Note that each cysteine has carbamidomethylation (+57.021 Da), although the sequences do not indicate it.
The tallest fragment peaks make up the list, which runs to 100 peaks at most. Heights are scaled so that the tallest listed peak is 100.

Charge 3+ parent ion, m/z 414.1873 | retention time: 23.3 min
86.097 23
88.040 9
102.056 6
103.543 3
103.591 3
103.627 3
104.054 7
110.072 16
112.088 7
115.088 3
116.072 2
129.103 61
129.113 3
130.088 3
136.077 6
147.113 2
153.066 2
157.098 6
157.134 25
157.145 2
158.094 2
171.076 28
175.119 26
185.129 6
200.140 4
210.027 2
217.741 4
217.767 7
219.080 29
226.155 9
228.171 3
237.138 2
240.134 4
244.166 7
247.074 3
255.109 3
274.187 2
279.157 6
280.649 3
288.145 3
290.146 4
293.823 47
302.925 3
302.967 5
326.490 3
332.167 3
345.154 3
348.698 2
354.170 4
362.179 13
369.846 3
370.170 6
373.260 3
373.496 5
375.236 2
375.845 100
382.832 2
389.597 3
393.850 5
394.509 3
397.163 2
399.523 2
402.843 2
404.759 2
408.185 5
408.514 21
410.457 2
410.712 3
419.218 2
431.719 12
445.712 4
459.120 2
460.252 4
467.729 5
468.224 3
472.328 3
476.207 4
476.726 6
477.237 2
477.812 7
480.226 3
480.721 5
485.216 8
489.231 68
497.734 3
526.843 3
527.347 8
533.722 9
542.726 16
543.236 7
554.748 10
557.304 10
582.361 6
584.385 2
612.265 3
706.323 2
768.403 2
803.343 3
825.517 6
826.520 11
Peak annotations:
a1	88.040
immonium M	104.054
immonium R-NH3	112.088
immonium R	129.113
immonium Y	136.077
y1-NH3	158.094
y1	175.119
a2	219.080
b2	247.074
y5++	280.649
y2	290.146
y7+++	293.823
y8+++	332.167
y6++	362.179
y9+++	375.845
precursor-H2O+++	408.185
precursor-NH3+++	408.514
y7-NH3++	431.719
b8++	476.207
y8-NH3++	489.231
b9++	533.722
y9-NH3++	554.748
y6-NH3	706.323
What it could be:
1) DMDRYGGRDR: 0.95
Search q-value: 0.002; Measured neutral mass: 1239.540 Da

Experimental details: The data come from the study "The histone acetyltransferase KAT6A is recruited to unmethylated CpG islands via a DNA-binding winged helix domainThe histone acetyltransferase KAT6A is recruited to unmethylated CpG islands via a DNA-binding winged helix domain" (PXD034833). Derived from Homo sapiens. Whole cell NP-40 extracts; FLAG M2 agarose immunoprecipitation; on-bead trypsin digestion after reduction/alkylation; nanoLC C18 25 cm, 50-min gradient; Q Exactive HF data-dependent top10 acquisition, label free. The peptides come from proteins digested with trypsin. Acquisition: HCD on Q Exactive HF.